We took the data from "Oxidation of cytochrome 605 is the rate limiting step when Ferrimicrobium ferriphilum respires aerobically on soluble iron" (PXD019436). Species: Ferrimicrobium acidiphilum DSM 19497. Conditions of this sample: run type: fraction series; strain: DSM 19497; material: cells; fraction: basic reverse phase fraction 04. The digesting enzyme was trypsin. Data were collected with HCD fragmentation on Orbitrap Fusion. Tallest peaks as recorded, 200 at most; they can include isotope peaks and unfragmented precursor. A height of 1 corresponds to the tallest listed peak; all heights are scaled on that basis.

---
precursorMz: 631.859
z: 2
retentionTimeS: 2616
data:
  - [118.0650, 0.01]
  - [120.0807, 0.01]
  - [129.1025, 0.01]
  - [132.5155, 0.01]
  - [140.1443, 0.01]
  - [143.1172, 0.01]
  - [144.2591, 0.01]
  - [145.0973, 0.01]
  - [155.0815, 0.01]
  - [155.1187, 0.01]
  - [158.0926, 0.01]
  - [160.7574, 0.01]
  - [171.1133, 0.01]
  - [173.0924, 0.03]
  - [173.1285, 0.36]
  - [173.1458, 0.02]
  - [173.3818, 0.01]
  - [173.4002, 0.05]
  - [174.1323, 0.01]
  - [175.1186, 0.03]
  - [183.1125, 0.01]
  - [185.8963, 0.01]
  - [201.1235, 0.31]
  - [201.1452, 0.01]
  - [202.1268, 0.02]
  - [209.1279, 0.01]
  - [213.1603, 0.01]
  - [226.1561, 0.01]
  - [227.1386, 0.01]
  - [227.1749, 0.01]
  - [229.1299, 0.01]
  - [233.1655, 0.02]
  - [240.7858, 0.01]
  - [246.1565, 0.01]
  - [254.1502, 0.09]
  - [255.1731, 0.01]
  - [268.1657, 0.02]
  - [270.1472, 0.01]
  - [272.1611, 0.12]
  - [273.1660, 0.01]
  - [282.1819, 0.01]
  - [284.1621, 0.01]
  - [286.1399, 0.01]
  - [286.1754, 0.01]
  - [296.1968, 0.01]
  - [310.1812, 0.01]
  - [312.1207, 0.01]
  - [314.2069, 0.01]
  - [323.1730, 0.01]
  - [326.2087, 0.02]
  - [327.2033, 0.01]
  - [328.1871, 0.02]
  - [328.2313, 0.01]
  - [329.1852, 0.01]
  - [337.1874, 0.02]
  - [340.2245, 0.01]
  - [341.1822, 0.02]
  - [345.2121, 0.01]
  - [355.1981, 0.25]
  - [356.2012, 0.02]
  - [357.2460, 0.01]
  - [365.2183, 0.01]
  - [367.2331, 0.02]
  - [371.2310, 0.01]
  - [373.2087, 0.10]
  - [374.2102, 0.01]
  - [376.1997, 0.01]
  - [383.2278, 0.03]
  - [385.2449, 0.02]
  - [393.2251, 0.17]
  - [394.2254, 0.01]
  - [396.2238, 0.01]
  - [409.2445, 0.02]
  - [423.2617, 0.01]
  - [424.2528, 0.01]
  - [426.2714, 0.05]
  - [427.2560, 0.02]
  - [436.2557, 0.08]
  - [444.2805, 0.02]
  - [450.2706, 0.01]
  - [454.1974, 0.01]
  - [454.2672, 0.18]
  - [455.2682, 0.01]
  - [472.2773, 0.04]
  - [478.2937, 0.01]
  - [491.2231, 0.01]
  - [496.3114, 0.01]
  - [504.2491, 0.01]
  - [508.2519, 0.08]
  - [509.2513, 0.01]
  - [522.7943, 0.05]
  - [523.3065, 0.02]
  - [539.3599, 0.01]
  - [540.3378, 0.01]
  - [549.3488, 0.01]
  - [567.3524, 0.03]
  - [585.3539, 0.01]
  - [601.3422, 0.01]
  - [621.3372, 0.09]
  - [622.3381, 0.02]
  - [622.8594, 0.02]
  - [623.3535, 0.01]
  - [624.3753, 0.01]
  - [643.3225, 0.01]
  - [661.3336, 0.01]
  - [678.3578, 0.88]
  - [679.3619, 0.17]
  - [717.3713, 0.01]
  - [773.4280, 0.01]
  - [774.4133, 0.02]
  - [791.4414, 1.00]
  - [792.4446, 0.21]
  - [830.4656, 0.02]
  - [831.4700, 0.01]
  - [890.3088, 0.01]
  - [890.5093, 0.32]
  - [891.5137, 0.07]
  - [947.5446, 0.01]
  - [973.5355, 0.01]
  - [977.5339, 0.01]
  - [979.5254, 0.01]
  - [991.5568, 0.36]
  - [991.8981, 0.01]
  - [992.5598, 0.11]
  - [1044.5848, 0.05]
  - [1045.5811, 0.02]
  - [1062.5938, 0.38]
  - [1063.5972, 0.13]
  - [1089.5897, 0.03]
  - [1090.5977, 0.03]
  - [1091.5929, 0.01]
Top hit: SLATVLGLDFAR (very strong)
Share of listed intensity explained: 87% | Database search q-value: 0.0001 | Source protein: ATPase family associated with various cellular activities (AAA) (FEAC_03280, A0A0D8FXS8) | Location: 59-70 | Protein's organism: Ferrimicrobium acidiphilum | Residues the ladder does not order: S1-L2
What each peak is: 175.12 [y1]; 246.16 [y2]; 393.23 [y3]; 508.25 [y4]; 621.34 [y5]; 678.36 [y6]; 791.44 [y7]; 396.22 [y7^2]; 890.51 [y8]; 991.56 [y9]; 1062.59 [y10]; 201.12 [b2]; 272.16 [b3]; 373.21 [b4]; 472.28 [b5]; 158.09 [y1-NH3]; 229.13 [y2-NH3]; 376.20 [y3-NH3]; 491.22 [y4-NH3]; 661.33 [y6-NH3]; 773.43 [y7-H2O]; 774.41 [y7-NH3]; 1044.58 [y10-H2O]; 522.79 [y10-H2O^2]; 183.11 [b2-H2O]; 254.15 [b3-H2O]; 355.20 [b4-H2O]; 454.27 [b5-H2O]; 567.35 [b6-H2O]; 624.38 [b7-H2O]; 173.13 [a2]; 345.21 [a4]; 444.28 [a5]; 622.86 [precursor-H2O^2]; 143.12 [internal-LG-CO]; 145.10 [internal-AT-CO]; 155.08 [internal-AT-H2O]; 171.11 [internal-LG]; 173.09 [internal-AT]; 213.16 [internal-VL]; 268.17 [internal-LAT-H2O]; 286.14 [internal-GLD]; 286.18 [internal-LAT]; 296.20 [internal-TVL-H2O]; 314.21 [internal-TVL]; 371.23 [internal-TVLG]; 385.24 [internal-LATV]; 120.08 [imm(F)]; 202.13 [b2 iso1]; 273.17 [b3 iso1]; 356.20 [b4-H2O iso1]; 374.21 [b4 iso1]; 394.23 [y3 iso1]; 455.27 [b5-H2O iso1]; 509.25 [y4 iso1]; 622.34 [y5 iso1]; 679.36 [y6 iso1]; 792.44 [y7 iso1]; 891.51 [y8 iso1]; 992.56 [y9 iso1]; 1045.58 [y10-H2O iso1]; 1063.60 [y10 iso1]